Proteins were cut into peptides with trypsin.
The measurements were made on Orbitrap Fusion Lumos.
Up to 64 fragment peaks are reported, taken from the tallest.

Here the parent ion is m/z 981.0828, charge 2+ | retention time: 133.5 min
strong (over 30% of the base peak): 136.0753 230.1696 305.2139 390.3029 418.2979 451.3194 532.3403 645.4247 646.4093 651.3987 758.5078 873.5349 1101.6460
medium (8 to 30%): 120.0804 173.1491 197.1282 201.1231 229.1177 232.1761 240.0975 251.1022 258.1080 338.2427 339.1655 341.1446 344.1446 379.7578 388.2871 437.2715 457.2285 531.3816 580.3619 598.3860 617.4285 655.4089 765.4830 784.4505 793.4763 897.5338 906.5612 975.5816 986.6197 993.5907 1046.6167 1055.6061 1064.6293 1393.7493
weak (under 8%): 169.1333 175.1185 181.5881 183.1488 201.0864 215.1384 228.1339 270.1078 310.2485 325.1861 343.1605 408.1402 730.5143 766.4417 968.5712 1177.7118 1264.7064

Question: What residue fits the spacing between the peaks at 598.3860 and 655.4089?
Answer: Peak-to-peak difference 57.0229; matches glycine (G), residue mass 57.0215.

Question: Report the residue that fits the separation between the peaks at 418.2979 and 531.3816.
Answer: Subtraction gives 113.0837, which matches the residue mass of leucine or isoleucine (L/I) (113.0841).

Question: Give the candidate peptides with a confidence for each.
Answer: [TMTpro]-IIDFLSALEGFK[TMTpro] (0.99)

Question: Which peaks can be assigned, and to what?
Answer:
- 120.08: imm F
- 305.21: tag ion
- 390.30: a1
- 418.30: b1
- 451.32: y1
- 531.38: b2
- 598.39: y2
- 646.41: b3
- 655.41: y3
- 765.48: a4
- 766.44: y4-H2O
- 784.45: y4
- 793.48: b4
- 897.53: y5
- 906.56: b5
- 968.57: y6
- 975.58: b6-H2O
- 993.59: b6
- 1046.62: b7-H2O
- 1055.61: y7
- 1064.63: b7
- 1177.71: b8
Probably co-isolated: [TMTpro]-LNLLDLDYELAEQLDNIAEK[TMTpro] (3+, m/z 980.87): b2 532.34, y2 580.36, b3 645.42, y3 651.40, b4 758.51, b5 873.53, b6 986.62, b7 1101.65, b8 1264.71, b9 1393.75